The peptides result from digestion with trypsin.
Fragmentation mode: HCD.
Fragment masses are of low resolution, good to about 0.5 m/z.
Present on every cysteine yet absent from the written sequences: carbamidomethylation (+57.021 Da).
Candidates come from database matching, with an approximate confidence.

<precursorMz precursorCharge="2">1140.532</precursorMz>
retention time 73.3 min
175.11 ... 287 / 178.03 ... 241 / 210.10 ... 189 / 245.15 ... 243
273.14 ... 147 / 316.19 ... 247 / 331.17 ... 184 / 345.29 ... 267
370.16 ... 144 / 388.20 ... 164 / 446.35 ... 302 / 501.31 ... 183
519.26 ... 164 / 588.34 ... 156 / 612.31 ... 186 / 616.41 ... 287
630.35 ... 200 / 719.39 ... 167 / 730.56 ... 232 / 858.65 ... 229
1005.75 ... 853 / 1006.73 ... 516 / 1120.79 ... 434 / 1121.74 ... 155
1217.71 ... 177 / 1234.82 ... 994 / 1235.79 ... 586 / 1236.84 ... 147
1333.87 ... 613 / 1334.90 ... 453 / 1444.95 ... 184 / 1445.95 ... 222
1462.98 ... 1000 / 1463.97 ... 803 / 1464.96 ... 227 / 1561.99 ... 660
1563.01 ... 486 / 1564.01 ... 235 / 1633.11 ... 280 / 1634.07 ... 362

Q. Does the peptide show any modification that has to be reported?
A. No modifications to list.

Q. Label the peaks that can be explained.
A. y1 at 175.11, y3 at 345.29, y4 at 446.35, b6-H2O at 501.31, b6 at 519.26, y6 at 616.41, b7-H2O at 630.35, b8 at 719.39, y7 at 730.56, y8 at 858.65, y9 at 1005.75, y9 isotope at 1006.73, y10 at 1120.79, y10 isotope at 1121.74, y11-NH3 at 1217.71, y11 at 1234.82, y11 isotope at 1235.79, y12 at 1333.87, y12 isotope at 1334.90, y13-H2O at 1444.95, y13-NH3 at 1445.95, y13 at 1462.98, y13 isotope at 1463.97, y14 at 1561.99, y14 isotope at 1563.01, y15 at 1633.11

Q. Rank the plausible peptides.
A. MGSGADEAVEVNDFQNGITGIR
ID confidence: firm